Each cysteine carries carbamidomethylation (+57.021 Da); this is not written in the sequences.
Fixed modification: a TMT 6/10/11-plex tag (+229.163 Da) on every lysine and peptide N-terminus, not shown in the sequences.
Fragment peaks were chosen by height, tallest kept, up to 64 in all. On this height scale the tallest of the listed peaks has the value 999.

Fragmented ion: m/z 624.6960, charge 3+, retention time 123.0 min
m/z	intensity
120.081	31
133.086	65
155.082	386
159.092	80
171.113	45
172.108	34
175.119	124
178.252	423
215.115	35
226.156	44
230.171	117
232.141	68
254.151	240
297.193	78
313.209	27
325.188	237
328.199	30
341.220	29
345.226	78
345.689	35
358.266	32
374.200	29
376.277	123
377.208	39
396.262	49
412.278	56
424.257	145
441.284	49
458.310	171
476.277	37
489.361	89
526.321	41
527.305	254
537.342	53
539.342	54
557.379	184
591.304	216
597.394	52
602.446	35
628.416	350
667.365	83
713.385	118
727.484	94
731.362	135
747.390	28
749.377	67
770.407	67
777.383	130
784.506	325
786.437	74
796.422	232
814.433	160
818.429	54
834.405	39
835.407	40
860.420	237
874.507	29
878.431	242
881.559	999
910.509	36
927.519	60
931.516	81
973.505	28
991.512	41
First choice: M[Oxidation]VDWTIPGVAVILGR
Est. probability: 99%
Next best: none in contention
Molecular formula: C83[13C]4H143N20[15N]O22S
Monoisotopic mass: 1871.0542 Da
Share of listed intensity explained: 72%
Backbone bonds with an ion: 14 of 14
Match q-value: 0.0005
Measured neutral mass: 1871.066 Da
Order taken from the database: none
Annotated peaks:
y9: 881.559
internal PG: 155.082
y6: 628.416
y8: 784.506
b3-64: 527.305
b5: 878.431
internal PGV: 254.151
b5-18: 860.420
internal PGVA: 325.188
b3: 591.304
y5: 557.379
y4: 458.310
b5-64: 814.433
internal PGVAV: 424.257
b4: 777.383
y1: 175.119
b4-64: 713.385
cleaved tag: 230.171
y7: 727.484
Imm-W: 159.092
y3: 345.226
y2: 232.141
b6-64: 927.519
b2-64: 412.278
y11-18^2: 539.342
internal PGVAVI: 537.342
y9^2: 441.284
internal VA: 171.113
b6: 991.512
b1: 377.208
b2: 476.277
y2-17: 215.115
y3-17: 328.199
b6-18: 973.505

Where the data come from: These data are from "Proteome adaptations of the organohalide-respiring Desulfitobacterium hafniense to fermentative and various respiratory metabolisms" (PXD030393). Material from Desulfitobacterium hafniense DCB-2 was analysed. Sample conditions: strain: DCB-2; material: cells; extract: OFF-Gel peptide fraction; fraction: 02. Proteolysis was carried out with trypsin. Tandem mass spectra were obtained on Orbitrap Fusion Lumos by means of HCD fragmentation.